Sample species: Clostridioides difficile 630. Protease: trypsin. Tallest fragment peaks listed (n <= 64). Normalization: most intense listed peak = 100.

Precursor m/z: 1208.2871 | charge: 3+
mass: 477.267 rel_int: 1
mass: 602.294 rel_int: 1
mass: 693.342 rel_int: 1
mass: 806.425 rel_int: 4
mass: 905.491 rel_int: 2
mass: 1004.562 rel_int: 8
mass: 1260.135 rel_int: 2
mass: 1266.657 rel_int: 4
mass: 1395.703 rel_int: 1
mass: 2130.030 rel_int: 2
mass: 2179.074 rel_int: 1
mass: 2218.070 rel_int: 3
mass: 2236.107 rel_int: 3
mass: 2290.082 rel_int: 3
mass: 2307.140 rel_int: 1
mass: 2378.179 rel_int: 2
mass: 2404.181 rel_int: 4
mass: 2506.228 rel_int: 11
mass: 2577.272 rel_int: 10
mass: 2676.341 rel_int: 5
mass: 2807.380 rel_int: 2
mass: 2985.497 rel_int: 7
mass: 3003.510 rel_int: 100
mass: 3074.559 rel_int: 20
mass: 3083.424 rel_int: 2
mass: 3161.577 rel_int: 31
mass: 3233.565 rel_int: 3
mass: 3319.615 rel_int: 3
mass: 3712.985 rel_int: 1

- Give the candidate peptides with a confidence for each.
  - FGVSASAPVMVAGAAAGGPAAEEKTEFDVVLTDVGSSK	good, 90%

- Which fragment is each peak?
  477.267 -> y5 | 693.342 -> y7 | 806.425 -> y8 | 905.491 -> y9 | 1004.562 -> y10 | 1266.657 -> y12 | 1395.703 -> y13 | 2179.074 -> y21 | 2236.107 -> y22 | 2307.140 -> y23 | 2378.179 -> y24 | 2506.228 -> y26 | 2577.272 -> y27 | 2676.341 -> y28 | 2807.380 -> y29 | 3003.510 -> y31 | 3074.559 -> y32 | 3161.577 -> y33 | 3319.615 -> y35 | 2218.070 -> y22-H2O | 2985.497 -> y31-H2O | 602.294 -> b7-H2O

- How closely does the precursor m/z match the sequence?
  Calculation gives m/z 1208.2697, hence an error of +14.4 ppm.

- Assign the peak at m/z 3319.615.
  The ion observed at m/z 3319.615 is y35. It represents the last 35 residues (SASAPVMVAGAAAGGPAAEEKTEFDVVLTDVGSSK), charge 1+.